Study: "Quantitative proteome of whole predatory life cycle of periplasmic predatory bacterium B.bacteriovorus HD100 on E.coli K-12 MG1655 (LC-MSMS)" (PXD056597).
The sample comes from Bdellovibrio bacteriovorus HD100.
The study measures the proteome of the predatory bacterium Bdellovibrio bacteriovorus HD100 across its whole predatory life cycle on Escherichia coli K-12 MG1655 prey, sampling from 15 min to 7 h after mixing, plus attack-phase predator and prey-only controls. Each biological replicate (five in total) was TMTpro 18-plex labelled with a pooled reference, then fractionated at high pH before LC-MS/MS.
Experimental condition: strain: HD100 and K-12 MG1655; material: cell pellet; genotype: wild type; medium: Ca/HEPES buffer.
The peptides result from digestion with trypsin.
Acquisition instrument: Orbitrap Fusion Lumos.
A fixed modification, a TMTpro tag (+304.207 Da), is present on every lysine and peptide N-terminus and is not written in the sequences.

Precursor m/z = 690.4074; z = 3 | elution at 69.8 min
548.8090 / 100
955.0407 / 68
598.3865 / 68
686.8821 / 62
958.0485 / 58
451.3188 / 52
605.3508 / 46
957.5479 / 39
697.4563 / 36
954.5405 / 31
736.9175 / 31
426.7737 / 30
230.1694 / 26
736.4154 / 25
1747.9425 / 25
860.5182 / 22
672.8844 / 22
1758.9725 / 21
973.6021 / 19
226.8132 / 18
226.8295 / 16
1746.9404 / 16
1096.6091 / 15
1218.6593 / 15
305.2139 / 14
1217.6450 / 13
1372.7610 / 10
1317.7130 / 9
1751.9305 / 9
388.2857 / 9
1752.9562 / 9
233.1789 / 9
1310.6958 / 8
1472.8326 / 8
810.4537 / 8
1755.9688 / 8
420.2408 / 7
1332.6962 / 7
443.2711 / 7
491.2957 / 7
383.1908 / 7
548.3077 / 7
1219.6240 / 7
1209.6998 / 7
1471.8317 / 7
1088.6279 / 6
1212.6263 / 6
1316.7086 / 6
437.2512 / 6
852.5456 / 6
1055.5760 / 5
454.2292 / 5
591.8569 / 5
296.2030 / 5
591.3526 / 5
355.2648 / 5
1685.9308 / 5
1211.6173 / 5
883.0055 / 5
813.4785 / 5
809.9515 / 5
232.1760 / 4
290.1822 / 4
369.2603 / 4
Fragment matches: 451.32: y_1 | 598.39: y_2 | 697.46: y_3 | 860.52: y_4 | 973.60: y_5 | 1088.63: y_6 | 1332.70: y_8 | 369.26: b_1 2+ | 852.55: b_2 | 426.77: b_2 2+ | 491.30: b_3 2+ | 1096.61: b_4 | 548.81: b_4 2+ | 1209.70: b_5 | 605.35: b_5 2+ | 1372.76: b_6 | 686.88: b_6 2+ | 1471.83: b_7 | 736.42: b_7 2+ | 809.95: b_8 2+ | 305.21: tag ion | 736.92: b_7 2+ M+1 | 810.45: b_8 2+ M+1 | 1472.83: b_7 M+1
Interpretation: KDEDLYVFK
Conf.: very strong
Modifications: only the fixed ones
Molecular formula: C78[13C]21H156N14[15N]6O26
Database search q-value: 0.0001
Organism: Bdellovibrio bacteriovorus